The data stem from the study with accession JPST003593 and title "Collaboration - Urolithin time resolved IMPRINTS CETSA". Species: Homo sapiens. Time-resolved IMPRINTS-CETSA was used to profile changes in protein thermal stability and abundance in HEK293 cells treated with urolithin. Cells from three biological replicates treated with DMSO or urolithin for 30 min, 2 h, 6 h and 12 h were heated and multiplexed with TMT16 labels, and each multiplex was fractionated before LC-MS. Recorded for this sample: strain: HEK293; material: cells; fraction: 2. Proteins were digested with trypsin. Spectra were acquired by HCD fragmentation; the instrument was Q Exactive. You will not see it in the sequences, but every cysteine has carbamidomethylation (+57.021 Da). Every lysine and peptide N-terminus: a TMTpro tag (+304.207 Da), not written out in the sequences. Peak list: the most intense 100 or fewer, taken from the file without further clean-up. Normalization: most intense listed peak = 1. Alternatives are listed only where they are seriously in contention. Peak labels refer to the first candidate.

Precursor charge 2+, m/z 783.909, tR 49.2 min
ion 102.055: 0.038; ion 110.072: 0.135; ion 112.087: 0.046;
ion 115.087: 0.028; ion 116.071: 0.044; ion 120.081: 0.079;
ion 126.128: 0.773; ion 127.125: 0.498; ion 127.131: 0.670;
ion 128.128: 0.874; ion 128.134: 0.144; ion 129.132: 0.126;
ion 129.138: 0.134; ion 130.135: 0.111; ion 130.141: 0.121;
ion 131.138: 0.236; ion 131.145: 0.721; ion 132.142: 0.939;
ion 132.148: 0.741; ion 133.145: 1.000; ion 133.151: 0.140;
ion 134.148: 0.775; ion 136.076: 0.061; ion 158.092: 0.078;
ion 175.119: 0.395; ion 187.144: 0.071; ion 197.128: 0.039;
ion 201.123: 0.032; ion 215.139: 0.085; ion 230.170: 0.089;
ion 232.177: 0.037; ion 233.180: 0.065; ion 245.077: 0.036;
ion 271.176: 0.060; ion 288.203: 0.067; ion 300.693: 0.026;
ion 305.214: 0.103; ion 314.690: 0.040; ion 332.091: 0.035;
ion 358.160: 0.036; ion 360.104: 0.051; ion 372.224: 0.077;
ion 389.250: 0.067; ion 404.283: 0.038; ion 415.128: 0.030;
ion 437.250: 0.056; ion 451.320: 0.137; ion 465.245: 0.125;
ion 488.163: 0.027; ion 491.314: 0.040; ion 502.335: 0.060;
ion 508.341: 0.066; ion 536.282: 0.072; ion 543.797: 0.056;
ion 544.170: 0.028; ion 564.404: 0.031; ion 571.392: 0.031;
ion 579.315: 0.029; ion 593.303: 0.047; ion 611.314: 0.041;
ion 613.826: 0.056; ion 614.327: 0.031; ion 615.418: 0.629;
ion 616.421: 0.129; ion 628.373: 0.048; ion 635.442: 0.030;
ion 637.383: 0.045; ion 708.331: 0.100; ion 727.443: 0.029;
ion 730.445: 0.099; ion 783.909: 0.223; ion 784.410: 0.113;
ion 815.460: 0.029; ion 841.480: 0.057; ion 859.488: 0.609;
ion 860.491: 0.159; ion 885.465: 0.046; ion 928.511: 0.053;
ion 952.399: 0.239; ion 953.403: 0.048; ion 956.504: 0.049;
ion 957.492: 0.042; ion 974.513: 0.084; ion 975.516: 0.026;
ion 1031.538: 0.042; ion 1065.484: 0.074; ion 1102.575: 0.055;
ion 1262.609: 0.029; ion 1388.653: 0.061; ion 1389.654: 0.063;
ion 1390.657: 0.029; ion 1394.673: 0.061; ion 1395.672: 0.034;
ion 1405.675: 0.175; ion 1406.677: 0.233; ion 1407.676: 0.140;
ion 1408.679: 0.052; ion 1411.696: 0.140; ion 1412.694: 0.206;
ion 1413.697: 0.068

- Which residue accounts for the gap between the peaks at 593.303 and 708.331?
  Spacing 115.028 -> asparagine (N) with deamidation, residue mass 115.027.

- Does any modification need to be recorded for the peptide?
  Yes; deamidation on N4.

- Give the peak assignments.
  imm(E) (102.055); imm(R-NH3) (112.087); reporter ion (126.128); reporter ion (127.125); reporter ion (127.131); reporter ion (128.128); reporter ion (128.134); reporter ion (129.132); reporter ion (129.138); reporter ion (130.135); reporter ion (130.141); reporter ion (131.138); reporter ion (131.145); reporter ion (132.142); reporter ion (132.148); reporter ion (133.145); reporter ion (133.151); reporter ion (134.148); y1-NH3 (158.092); y1 (175.119); int IT-CO (187.144); int IT-H2O (197.128); int IT (215.139); int N(+0.98)E (245.077); y2-NH3 (271.176); y2 (288.203); cleaved tag (305.214); int EDI (358.160); int N(+0.98)ED (360.104); y3-NH3 (372.224); y3 (389.250); a1 (437.250); b1 (465.245); y4 (502.335); b2 (536.282); b3 (593.303); y5 (615.418); y5 iso1 (616.421); b4 (708.331); y6 (730.445); prec²⁺ (783.909); prec²⁺ iso1 (784.410); y7-H2O (841.480); y7 (859.488); y7 iso1 (860.491); b6 (952.399); b6 iso1 (953.403); y8-H2O (956.504); y8-NH3 (957.492); y8 (974.513); y8 iso1 (975.516); y9 (1031.538); b7 (1065.484); y10 (1102.575)

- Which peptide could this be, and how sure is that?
  * CAGN(+0.98)EDIITLR - 0.99

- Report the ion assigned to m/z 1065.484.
  The signal at m/z 1065.484 corresponds to b7, namely the first 7 residues (CAGNEDI), charge 1+.

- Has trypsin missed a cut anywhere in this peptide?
  Zero missed sites.

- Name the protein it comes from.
  Proliferating cell nuclear antigen (PCNA, P12004), residues 81 to 91.